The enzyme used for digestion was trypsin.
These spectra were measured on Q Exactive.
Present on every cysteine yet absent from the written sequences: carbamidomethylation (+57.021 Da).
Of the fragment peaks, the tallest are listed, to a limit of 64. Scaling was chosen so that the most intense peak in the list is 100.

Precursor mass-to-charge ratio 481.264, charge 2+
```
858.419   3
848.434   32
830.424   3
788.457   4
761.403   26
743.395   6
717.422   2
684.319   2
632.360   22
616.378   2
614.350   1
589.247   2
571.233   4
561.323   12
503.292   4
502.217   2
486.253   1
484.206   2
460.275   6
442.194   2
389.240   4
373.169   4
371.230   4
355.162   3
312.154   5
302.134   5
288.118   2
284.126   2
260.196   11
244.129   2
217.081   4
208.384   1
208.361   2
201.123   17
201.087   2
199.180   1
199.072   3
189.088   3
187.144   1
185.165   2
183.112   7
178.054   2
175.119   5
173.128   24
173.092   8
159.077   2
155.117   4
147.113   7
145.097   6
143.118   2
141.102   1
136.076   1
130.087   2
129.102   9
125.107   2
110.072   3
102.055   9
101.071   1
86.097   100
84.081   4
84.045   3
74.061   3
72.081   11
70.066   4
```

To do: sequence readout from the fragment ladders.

Precursor m/z 481.264 at 2+ works out to 960.513 Da neutral mass.

From the C-terminus, the y series, with water plus one proton (19.018) as its origin:
y1 147.113: +128.095 = K
y2 260.196: +113.083 = L/I
y3 389.240: +129.044 = E
y4 460.275: +71.035 = A
y5 561.323: +101.048 = T
y6 632.360: +71.037 = A
y7 761.403: +129.043 = E
y8 848.434: +87.031 = S
Gap from the last y ion to MH+: 113.09 = L/I

The matched sequence, LSEATAELK, has a theoretical mass of 960.513 Da. Caveat: nothing in these steps tells L from I.

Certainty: very high, 99%
Assignments:
| m/z | ion |
|---|---|
| 74.061 | T immonium |
| 84.045 | E-H2O immonium |
| 84.081 | K-NH3 immonium |
| 86.097 | L/I immonium |
| 102.055 | E immonium |
| 129.102 | y1-H2O |
| 130.087 | y1-NH3 |
| 145.097 | internal-AT-CO |
| 147.113 | y1 |
| 173.092 | internal-AT |
| 173.128 | a2 |
| 183.112 | b2-H2O |
| 189.088 | internal-SE-CO |
| 199.072 | internal-SE-H2O |
| 201.087 | internal-EA |
| 201.123 | b2 |
| 217.081 | internal-SE |
| 244.129 | internal-ATA |
| 260.196 | y2 |
| 284.126 | internal-EAT-H2O |
| 288.118 | internal-SEA |
| 302.134 | internal-EAT |
| 312.154 | b3-H2O |
| 371.230 | y3-H2O |
| 373.169 | internal-EATA |
| 389.240 | y3 |
| 460.275 | y4 |
| 561.323 | y5 |
| 614.350 | y6-H2O |
| 632.360 | y6 |
| 684.319 | b7-H2O |
| 743.395 | y7-H2O |
| 761.403 | y7 |
| 830.424 | y8-H2O |
| 848.434 | y8 |